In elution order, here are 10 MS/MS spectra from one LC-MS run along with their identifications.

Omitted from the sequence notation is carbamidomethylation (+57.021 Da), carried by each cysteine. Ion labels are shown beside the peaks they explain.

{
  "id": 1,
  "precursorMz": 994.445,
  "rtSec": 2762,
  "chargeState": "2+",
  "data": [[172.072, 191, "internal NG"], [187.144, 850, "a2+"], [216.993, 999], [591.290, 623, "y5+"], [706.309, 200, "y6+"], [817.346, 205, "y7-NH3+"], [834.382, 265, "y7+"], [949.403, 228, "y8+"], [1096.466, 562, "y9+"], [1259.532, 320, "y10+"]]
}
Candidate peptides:
  TINGNTQYFDQDGCQVK, 0.90
Modifications: only the fixed ones; Calculated monoisotopic mass: 1986.8742 Da; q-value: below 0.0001; Protein's organism: Streptococcus mutans

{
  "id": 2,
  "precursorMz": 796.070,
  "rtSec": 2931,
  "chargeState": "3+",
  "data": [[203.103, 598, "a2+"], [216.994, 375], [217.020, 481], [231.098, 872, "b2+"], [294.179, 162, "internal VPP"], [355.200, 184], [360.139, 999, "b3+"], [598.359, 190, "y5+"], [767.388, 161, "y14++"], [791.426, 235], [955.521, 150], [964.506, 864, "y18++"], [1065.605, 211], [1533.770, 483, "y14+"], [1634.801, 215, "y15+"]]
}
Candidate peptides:
  TEEVPPVTPPTTPDEPTPEKPK, 0.90
Modifications: none; Calculated monoisotopic mass: 2385.1951 Da; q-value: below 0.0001; Protein's organism: Streptococcus mutans

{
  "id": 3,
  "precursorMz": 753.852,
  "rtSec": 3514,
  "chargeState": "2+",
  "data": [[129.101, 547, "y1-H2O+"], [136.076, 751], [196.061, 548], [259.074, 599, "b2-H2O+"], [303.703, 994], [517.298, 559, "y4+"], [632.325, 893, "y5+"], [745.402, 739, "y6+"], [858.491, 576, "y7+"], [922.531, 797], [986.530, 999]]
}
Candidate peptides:
  EM[Oxidation]QDELLDLQEK, 0.90
Modifications: oxidation on M2; Calculated monoisotopic mass: 1505.6919 Da; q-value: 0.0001; Protein's organism: Streptococcus mutans

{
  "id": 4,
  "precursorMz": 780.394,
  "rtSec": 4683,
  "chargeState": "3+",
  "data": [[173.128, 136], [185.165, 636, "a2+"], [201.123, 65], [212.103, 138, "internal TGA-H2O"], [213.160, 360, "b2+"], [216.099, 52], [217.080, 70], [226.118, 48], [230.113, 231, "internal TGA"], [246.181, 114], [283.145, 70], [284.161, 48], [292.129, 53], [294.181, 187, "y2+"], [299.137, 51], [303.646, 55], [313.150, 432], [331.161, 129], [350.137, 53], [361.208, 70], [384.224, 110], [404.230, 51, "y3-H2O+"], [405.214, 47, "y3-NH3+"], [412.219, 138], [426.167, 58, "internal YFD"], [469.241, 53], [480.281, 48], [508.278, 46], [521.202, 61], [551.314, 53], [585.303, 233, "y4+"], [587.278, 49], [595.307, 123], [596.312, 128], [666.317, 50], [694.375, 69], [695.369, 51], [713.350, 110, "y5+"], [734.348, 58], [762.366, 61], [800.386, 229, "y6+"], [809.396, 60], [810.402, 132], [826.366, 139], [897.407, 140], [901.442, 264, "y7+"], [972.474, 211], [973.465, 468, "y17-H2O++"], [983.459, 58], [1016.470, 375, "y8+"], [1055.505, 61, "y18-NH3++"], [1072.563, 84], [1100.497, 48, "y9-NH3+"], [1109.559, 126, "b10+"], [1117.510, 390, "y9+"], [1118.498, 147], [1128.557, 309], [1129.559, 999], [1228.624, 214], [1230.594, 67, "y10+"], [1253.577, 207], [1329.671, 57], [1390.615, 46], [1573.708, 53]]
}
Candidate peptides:
  VLYFDKNTGALTDTSQYQFK, 0.90
Modifications: none; Calculated monoisotopic mass: 2338.1481 Da; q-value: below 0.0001; Protein's organism: Streptococcus mutans

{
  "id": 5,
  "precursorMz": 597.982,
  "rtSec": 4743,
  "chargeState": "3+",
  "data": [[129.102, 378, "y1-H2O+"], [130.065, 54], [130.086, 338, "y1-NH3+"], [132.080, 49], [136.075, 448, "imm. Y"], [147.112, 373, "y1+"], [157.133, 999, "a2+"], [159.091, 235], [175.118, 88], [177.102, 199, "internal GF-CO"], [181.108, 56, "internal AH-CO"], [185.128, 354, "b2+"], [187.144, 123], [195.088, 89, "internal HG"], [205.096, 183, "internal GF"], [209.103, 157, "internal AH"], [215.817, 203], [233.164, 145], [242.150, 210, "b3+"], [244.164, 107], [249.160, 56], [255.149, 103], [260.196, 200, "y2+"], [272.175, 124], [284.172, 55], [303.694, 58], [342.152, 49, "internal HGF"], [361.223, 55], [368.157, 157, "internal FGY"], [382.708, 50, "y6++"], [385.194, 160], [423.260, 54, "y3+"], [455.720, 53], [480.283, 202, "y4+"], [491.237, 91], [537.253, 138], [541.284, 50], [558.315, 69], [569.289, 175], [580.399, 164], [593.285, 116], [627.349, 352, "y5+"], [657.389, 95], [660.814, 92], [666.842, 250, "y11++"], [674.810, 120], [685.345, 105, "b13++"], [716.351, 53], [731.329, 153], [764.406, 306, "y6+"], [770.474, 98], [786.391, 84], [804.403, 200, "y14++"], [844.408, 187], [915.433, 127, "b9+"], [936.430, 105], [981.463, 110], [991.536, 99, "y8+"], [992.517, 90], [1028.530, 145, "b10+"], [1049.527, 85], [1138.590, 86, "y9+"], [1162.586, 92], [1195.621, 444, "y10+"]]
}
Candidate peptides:
  ALGFAHGFNIHFGYIK, 0.99
Modifications: none; Calculated monoisotopic mass: 1790.9257 Da; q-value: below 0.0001; Protein's organism: Streptococcus mutans

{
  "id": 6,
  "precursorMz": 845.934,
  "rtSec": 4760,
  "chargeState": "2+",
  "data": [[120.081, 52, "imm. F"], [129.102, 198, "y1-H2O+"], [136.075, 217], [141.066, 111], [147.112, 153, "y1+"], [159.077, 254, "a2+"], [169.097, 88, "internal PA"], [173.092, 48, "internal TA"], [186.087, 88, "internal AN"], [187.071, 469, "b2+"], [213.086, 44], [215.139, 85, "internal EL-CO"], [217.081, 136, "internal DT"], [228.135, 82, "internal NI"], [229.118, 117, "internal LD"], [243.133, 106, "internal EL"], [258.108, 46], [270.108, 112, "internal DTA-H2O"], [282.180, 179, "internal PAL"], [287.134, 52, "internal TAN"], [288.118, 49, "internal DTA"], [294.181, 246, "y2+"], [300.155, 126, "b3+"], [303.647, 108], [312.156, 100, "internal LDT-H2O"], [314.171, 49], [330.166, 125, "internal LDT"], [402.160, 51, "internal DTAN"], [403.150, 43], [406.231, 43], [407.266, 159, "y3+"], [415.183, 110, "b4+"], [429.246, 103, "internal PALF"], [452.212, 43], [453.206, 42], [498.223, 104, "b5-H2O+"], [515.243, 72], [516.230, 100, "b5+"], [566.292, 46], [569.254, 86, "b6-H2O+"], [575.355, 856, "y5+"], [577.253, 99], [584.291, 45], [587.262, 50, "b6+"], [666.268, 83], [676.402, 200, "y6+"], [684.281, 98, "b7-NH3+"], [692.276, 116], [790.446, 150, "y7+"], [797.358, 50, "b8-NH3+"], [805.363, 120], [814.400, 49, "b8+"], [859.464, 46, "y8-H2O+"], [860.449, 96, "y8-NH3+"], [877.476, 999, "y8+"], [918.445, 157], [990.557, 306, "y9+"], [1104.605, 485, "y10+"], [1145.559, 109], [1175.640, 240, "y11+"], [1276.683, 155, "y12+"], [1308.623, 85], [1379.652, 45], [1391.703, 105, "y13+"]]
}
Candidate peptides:
  GELDTANISNTPALFK, 0.99
Modifications: none; Calculated monoisotopic mass: 1689.8574 Da; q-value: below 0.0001; Protein's organism: Streptococcus mutans

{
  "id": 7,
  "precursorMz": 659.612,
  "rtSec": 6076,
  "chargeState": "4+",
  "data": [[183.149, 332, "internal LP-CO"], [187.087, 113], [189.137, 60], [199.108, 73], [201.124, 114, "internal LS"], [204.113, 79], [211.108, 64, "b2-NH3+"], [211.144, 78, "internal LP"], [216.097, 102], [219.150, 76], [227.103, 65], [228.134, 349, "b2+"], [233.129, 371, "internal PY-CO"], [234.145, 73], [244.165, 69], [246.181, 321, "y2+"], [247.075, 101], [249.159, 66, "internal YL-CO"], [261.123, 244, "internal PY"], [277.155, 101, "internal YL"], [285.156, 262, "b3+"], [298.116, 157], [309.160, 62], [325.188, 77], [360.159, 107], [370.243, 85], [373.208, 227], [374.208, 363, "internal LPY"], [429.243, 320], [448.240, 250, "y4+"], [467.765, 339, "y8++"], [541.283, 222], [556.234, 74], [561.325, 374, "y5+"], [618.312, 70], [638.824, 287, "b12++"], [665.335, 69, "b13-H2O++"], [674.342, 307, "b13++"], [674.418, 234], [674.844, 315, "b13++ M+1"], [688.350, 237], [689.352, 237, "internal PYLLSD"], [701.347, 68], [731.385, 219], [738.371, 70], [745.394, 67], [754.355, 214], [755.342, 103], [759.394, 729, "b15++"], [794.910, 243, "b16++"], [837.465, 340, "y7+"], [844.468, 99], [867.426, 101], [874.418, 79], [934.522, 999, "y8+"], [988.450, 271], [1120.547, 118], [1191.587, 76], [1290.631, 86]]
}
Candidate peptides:
  VQGIFLTHGHADAIGALPYLLSDVK, 0.99
Modifications: none; Calculated monoisotopic mass: 2634.4170 Da; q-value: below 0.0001; Protein's organism: Streptococcus mutans

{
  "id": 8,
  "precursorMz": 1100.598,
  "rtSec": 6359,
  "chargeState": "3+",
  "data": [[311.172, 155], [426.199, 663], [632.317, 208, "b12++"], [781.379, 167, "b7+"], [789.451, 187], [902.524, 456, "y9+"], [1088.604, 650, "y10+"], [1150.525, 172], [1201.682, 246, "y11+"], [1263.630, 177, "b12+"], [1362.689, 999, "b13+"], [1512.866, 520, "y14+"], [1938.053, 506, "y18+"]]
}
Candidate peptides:
  SKDHAIEPSANLVPVNDPTLLWINSGVATLK, 0.90
Modifications: none; Calculated monoisotopic mass: 3298.7561 Da; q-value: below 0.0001; Protein's organism: Streptococcus mutans

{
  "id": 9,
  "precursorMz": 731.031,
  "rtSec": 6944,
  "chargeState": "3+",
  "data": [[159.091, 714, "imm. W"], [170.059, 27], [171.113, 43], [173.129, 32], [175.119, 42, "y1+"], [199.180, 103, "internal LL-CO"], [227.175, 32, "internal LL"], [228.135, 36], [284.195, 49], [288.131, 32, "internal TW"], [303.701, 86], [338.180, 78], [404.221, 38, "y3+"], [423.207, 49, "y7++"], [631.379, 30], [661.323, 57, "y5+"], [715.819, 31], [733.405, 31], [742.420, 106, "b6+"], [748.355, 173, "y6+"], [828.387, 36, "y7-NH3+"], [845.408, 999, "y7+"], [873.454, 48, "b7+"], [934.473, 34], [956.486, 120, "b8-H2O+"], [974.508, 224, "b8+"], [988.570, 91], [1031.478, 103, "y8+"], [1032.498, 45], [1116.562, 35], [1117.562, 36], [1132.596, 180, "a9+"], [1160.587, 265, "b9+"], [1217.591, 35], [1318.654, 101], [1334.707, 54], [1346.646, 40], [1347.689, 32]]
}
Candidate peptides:
  DFRPLLMTWWPSQETQR, 0.99
Modifications: none; Calculated monoisotopic mass: 2190.0680 Da; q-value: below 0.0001; Protein's organism: Streptococcus mutans

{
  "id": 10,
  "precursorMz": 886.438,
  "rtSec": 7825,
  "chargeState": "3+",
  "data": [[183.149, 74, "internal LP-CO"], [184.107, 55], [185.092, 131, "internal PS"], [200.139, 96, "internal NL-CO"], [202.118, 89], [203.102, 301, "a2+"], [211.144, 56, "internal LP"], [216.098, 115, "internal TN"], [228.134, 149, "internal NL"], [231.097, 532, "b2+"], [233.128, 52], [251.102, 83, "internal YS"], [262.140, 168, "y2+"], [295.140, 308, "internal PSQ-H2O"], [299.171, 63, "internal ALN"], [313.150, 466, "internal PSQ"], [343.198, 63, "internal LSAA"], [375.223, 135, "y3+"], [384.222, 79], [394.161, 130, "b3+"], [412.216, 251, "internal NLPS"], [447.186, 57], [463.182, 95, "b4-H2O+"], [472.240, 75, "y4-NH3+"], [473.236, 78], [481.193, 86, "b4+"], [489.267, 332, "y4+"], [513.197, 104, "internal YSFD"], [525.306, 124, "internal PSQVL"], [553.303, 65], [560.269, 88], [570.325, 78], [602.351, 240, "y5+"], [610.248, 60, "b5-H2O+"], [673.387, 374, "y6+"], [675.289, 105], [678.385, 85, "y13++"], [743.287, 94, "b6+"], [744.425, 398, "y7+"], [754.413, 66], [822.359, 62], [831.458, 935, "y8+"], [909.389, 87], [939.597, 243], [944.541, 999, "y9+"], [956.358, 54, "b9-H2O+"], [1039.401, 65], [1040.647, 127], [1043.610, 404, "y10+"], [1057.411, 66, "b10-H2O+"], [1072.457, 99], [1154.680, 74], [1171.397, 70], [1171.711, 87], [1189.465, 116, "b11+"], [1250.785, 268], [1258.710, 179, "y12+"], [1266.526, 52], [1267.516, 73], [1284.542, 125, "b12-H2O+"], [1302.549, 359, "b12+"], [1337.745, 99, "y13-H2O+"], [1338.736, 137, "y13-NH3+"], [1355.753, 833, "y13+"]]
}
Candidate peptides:
  TEYSFDSGSTNLPSQVLSAALNLDK, 0.99
Modifications: none; Calculated monoisotopic mass: 2656.2868 Da; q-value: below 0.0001; Protein's organism: Streptococcus mutans

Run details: This sample is of Streptococcus mutans serotype C origin. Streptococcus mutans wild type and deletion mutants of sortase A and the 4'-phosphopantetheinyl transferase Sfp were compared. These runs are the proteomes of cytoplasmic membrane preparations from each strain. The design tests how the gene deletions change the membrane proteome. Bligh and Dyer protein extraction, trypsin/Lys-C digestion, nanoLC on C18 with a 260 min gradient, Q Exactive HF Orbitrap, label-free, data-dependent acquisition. Conditions of this sample: material: cytoplasmic membrane; medium: Terleckyj defined medium; genotype: srtA deletion. Digestion was done with trypsin. Data acquired on Q Exactive HF.